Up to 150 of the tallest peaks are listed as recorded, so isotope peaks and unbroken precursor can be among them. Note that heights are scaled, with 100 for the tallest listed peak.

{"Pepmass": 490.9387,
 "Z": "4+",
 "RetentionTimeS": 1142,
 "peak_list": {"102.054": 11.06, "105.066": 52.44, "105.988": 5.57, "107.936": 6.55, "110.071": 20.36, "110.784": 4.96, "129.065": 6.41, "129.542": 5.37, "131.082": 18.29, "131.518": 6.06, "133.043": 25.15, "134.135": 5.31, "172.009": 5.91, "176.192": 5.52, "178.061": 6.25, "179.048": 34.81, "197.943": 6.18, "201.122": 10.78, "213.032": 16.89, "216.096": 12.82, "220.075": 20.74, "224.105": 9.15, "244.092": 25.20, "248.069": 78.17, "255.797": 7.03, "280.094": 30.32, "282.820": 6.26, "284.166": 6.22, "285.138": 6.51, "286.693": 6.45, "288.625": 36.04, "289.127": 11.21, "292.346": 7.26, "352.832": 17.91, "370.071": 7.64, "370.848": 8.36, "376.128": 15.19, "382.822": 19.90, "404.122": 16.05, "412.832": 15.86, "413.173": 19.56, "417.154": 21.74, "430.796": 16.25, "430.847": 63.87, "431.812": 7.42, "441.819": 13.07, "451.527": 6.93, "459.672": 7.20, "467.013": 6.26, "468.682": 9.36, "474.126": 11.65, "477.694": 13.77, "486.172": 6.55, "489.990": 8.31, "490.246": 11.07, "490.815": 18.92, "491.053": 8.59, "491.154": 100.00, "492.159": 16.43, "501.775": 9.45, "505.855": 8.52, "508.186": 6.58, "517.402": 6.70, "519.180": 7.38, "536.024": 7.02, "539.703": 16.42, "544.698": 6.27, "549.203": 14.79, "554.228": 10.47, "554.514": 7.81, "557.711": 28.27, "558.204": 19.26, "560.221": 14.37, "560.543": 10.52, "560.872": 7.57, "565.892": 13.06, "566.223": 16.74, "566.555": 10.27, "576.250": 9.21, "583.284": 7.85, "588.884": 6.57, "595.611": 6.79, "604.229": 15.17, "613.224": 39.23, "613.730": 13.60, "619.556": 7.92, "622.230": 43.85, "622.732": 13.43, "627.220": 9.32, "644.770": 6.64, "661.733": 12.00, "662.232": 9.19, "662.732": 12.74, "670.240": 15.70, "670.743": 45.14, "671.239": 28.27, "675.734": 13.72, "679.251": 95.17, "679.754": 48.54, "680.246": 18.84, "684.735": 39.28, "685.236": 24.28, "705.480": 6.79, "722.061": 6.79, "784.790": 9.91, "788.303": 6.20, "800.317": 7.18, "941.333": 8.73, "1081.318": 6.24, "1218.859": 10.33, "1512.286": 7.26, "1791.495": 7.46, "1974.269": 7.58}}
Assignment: SC(+57.02)QDINEC(+57.02)EHRN(+0.98)HTC(+57.02)
Confidence: almost certain, 99%
Lower-ranked matches: none close
Formula: C73H113N27O31S3; Source protein: Fibulin-5 (FBLN5, Q9UBX5); Taxon: Homo sapiens; Measured neutral mass: 1959.726 Da
Explained peaks: 179.048 (y1+); 280.094 (y2+); 417.154 (y3+); 413.173 (y6++); 477.694 (y7++); 557.711 (y8++); 622.230 (y9++); 679.251 (y10++); 248.069 (b2+); 376.128 (b3+); 613.224 (y9-H2O++); 670.240 (y10-H2O++); 670.743 (y10-NH3++); 784.790 (y12-NH3++); 474.126 (b4-NH3+); 220.075 (a2+); 404.122 (C(+57.02)QD internal); 102.054 (immonium E); 110.071 (immonium H); 133.043 (immonium C(cam)); 613.730 (y9-H2O++ 13C); 622.732 (y9++ 13C); 671.239 (y10-NH3++ 13C); 679.754 (y10++ 13C)

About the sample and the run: Sample origin: Homo sapiens. MS/MS fragmentation: HCD.